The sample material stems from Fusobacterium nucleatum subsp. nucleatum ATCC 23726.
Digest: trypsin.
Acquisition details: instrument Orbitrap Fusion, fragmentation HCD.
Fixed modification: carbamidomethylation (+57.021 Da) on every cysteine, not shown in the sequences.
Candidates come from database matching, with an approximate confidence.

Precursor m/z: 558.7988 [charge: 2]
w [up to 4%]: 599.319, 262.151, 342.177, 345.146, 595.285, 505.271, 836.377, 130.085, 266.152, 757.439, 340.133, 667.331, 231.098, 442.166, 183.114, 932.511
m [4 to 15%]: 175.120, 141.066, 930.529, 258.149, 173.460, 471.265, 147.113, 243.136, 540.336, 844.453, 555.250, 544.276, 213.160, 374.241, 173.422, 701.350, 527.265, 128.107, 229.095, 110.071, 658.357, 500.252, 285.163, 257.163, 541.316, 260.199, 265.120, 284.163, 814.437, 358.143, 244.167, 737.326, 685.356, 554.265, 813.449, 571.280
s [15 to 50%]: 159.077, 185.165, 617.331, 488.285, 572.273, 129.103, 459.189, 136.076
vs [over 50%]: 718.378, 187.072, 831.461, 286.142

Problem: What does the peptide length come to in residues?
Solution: Number of residues: 10.

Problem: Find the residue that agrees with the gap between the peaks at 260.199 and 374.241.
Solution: The gap comes to 114.042. The residue that fits is asparagine (N), residue mass 114.043.

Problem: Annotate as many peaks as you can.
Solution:
- y1-H2O, 129.103
- y1-NH3, 130.085
- y1, 147.113
- a2, 159.077
- internal-VI-CO, 185.165
- b2, 187.072
- internal-VI, 213.160
- internal-NN, 229.095
- internal-TE, 231.098
- a3, 258.149
- y2, 260.199
- b3, 286.142
- internal-NNI, 342.177
- y3, 374.241
- internal-TENN, 459.189
- y4-NH3, 471.265
- y4, 488.285
- y5-H2O, 599.319
- y5, 617.331
- y6-NH3, 701.350
- y6, 718.378
- y7-H2O, 813.449
- y7-NH3, 814.437
- y7, 831.461
- y8, 930.529

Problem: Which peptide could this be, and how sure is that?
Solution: GEVITENNIK (high)

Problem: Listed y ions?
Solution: y1, y2, y3, y4, y5, y6, y7 and y8.

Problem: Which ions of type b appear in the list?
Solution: b2 and b3.

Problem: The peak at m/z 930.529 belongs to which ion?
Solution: That peak, m/z 930.529, is y8: the last 8 residues (VITENNIK), charge 1+.

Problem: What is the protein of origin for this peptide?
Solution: Pseudaminic acid synthase (pseI, D5RFF8), residues 457 to 466.